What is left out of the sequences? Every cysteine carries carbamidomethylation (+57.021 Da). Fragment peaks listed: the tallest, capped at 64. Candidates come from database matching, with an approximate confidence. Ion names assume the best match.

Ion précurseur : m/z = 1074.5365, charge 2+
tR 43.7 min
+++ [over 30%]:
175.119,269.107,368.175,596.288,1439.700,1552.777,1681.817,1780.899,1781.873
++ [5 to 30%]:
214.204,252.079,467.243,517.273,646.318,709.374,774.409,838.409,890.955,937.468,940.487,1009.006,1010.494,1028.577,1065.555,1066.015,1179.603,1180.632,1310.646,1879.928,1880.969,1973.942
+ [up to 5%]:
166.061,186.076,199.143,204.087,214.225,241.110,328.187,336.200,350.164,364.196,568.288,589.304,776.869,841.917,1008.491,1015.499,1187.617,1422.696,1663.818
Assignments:
b2: 269.107
b3: 368.175
y11: 1439.700
y14: 1780.899
y13: 1681.817
y12: 1552.777
y1: 175.119
b5: 596.288
y10: 1310.646
b4: 467.243
y7: 937.468
y15²⁺: 940.487
y15: 1879.928
p-NH3²⁺: 1066.015
y9: 1179.603
b6: 709.374
y14²⁺: 890.955
b7: 838.409
y8: 1065.555
y4: 517.273
y6: 774.409
y16²⁺: 1009.006
y5: 646.318
b16: 1973.942
a2: 241.110
a5: 568.288
y11-NH3: 1422.696
b3-H2O: 350.164
y13-H2O: 1663.818
internal HVV: 336.200
internal VV: 199.143
internal VVE: 328.187
ID: MHVVEIEMNKYKENLDR (confident)
Formula: C92H150N26O29S2 | Bond coverage: 14 of 16 | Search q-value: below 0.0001 | Source protein: Myosin motor domain-containing protein (DPMN_026642, A0A9D4RDQ0) | Taxon: Dreissena polymorpha | Observed mass: 2147.058 Da | Stretches of unproven order: N14-D16

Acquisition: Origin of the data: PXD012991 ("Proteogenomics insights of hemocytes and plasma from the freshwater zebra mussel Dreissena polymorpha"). This sample is of Dreissena polymorpha origin. The proteins were cleaved with trypsin. Spectra from Q Exactive.